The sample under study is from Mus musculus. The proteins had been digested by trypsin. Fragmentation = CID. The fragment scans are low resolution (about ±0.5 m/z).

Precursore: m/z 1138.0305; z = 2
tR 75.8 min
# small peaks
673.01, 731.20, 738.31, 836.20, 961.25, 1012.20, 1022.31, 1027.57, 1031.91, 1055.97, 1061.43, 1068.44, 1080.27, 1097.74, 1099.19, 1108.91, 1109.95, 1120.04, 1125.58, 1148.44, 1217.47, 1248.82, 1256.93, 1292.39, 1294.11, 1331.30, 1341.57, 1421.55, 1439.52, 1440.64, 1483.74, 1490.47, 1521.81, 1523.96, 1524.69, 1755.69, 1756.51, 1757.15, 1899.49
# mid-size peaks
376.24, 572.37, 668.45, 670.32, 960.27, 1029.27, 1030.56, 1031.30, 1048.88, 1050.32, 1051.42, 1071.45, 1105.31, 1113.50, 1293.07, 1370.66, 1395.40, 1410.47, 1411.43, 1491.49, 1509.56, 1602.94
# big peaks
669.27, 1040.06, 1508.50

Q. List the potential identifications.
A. {"[TMT6plex]-AELGMNDS[Phospho]PSQS[Phospho]PPVK[TMT6plex]": "98%"}

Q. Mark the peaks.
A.
y1 376.24
y3 572.37
y4 669.27
y5 836.20
y8 1148.44
b5 731.20
b7 960.27
b11 1439.52
b15 1899.49
y5-H3PO4 738.31
y8-H3PO4 1050.32
y9-H3PO4 1217.47
b8-H3PO4 1029.27
b11-H3PO4 1341.57
b11-H2O 1421.55
b12-H3PO4 1508.50
y4 M+1 670.32
b7 M+1 961.25
b11 M+1 1440.64
b12-H3PO4 M+1 1509.56

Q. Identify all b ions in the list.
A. b5, b7, b11 and b15.